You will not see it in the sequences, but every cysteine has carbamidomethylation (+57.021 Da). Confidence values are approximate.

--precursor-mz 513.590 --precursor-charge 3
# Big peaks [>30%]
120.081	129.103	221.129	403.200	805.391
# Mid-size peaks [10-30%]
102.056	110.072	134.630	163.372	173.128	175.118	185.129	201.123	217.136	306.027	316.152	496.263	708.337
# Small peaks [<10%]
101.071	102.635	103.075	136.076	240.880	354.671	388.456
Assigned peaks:
110.07,immonium H
120.08,immonium F
173.13,internal SL-CO
175.12,y1
201.12,internal SL
221.13,a2
354.67,y6^2
403.20,y7^2
496.26,y4
708.34,y6
805.39,y7
Candidates, best first:
- TFSLDAVPPDHSPR, 90%
Mods: none
Molecular formula: C68H103N19O22
Share of listed intensity explained: 63%
Source protein: Rhotekin (RTKN, Q9BST9)
Protein positions: 518-531
Organism: Homo sapiens
Neutral mass: 1537.748 Da
Order taken from the database: T1-V7, P9-D10, H11-P13

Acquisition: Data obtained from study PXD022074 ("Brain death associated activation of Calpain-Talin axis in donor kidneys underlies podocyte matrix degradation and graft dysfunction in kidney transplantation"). Sample: Homo sapiens. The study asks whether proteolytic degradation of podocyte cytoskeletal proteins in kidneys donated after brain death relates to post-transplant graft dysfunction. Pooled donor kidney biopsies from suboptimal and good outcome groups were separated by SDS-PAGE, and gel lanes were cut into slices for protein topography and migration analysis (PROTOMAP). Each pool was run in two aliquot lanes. Sample details: run type: fraction series; material: kidney cortex biopsy, pooled; fraction: gel slice 11. The peptides come from proteins digested with trypsin. Instrument of acquisition: Q Exactive HF.